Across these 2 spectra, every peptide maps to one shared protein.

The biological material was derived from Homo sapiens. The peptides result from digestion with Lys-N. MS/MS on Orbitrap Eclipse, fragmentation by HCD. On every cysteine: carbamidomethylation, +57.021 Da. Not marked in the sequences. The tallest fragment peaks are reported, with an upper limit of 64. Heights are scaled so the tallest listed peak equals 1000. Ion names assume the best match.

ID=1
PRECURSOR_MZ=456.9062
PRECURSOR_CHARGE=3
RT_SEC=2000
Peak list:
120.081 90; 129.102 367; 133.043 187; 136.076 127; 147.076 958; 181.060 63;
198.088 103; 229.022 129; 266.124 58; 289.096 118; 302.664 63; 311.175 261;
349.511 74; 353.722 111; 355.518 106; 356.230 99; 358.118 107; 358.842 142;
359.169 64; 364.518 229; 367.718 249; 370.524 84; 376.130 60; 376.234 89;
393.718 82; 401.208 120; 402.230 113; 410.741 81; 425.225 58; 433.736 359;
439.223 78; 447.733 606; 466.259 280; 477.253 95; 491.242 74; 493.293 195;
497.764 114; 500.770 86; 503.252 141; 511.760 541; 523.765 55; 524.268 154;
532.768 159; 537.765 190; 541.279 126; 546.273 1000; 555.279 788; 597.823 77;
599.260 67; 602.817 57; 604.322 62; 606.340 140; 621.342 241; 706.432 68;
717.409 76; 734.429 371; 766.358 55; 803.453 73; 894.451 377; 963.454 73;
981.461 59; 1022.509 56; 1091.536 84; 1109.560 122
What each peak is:
* 546.273 = b10-H2O²⁺
* 147.076 = y2
* 555.279 = b10²⁺
* 447.733 = b8²⁺
* 511.760 = b9²⁺
* 894.451 = b8
* 734.429 = b7
* 311.175 = b6²⁺
* 367.718 = b7²⁺
* 621.342 = b6
* 493.293 = b5
* 133.043 = immonium C(cam)
* 503.252 = b9-NH3²⁺
* 1109.560 = b10
* 289.096 = internal CQ
* 358.118 = internal CQS-H2O
* 356.230 = b4
* 120.081 = b3-H2O²⁺
* 1091.536 = b10-H2O
* 439.223 = b8-NH3²⁺
* 717.409 = b7-NH3
* 706.432 = a7
* 302.664 = b6-NH3²⁺
* 604.322 = b6-NH3
* 376.130 = internal CQS
* 266.124 = internal HQ
* 602.817 = b11-H2O²⁺
* 1022.509 = b9
Top hit: KGAVHQLCQSLAG
Certainty: confident, 99%

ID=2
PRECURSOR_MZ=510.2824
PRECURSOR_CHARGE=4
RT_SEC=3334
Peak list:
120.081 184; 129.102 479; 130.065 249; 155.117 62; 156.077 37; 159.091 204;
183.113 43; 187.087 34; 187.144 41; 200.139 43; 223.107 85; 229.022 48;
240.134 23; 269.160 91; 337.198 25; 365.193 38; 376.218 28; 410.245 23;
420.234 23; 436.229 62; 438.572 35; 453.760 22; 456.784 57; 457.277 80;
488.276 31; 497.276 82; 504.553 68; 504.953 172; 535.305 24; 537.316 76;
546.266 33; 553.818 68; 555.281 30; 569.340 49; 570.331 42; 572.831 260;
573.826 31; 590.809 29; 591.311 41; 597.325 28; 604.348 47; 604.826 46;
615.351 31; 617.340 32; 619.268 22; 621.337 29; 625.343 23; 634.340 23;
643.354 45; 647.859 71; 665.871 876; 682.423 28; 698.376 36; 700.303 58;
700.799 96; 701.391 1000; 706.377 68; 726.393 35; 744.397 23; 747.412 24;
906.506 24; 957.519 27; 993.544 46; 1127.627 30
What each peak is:
* 159.091 = immonium W
* 120.081 = b2-H2O²⁺
* 269.160 = y2
* 497.276 = y9²⁺
* 457.277 = b4
* 647.859 = y12²⁺
* 553.818 = y10²⁺
* 569.340 = y5
* 604.348 = y11²⁺
* 993.544 = y9
* 643.354 = b5
* 698.376 = y13²⁺
* 726.393 = b6-H2O
* 488.276 = y9-H2O²⁺
* 682.423 = y6
* 906.506 = y8
* 240.134 = b2-NH3
* 410.245 = y7²⁺
* 625.343 = b5-H2O
* 744.397 = b6
* 453.760 = y8²⁺
Top hit: KQSIWTSTISSHLATKHL
Certainty: confident, 99%

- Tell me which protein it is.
  Dihydropteridine reductase (QDPR, P09417).

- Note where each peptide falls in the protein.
  KQSIWTSTISSHLATKHL (109-126), KGAVHQLCQSLAG (154-166).

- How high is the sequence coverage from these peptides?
  Coverage = 31/244 residues = 13%.